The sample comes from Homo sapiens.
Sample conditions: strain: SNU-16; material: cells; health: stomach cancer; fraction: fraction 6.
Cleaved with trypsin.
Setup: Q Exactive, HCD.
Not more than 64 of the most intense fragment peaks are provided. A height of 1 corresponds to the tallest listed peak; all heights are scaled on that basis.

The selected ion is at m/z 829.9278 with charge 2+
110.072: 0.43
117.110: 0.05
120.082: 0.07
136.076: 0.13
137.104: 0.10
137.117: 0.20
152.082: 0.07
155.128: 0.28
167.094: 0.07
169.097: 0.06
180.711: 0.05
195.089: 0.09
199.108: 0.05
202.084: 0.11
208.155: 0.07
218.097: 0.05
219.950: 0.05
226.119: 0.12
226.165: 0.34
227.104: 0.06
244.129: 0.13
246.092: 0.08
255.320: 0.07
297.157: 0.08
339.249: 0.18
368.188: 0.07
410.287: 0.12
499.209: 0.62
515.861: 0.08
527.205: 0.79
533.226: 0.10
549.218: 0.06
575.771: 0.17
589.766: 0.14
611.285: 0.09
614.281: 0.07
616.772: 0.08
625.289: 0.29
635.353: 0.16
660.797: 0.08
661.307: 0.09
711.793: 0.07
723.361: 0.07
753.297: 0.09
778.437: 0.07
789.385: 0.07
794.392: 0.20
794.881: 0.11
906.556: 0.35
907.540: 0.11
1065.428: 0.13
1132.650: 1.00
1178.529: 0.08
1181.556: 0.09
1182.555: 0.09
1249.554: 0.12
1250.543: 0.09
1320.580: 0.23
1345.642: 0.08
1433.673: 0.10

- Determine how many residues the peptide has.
  17 residues long.

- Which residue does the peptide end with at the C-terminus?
  Lysine (K).

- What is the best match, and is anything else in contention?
  SNMGHPEPASGLAALAK(+8)
Confidence in the match: 0.99

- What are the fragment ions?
  110.07 is imm. H | 137.12 is y1-H2O | 155.13 is y1 | 167.09 is internal-GH-CO | 169.10 is internal-PA | 195.09 is internal-GH | 199.11 is internal-PE-CO | 202.08 is b2 | 208.16 is y2-H2O | 218.10 is internal-NM-CO | 226.17 is y2 | 227.10 is internal-PE | 246.09 is internal-NM | 339.25 is y3 | 410.29 is y4 | 499.21 is a5 | 527.21 is b5 | 533.23 is b11(2+) | 589.77 is b12(2+) | 616.77 is b13-NH3(2+) | 625.29 is b13(2+) | 635.35 is y13(2+) | 660.80 is b14(2+) | 753.30 is b7 | 906.56 is y10 | 1065.43 is b11 | 1132.65 is y12 | 1178.53 is b12 | 1249.55 is b13 | 1320.58 is b14 | 1433.67 is b15

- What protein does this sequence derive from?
  Fatty acid synthase (FASN, P49327), residues 327 to 343.

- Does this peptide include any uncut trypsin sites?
  No.

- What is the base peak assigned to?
  m/z 1132.650, ion y12, the last 12 residues (PEPASGLAALAK), charge 1+.

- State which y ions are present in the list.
  y1, y2, y3, y4, y10, y12 and y13.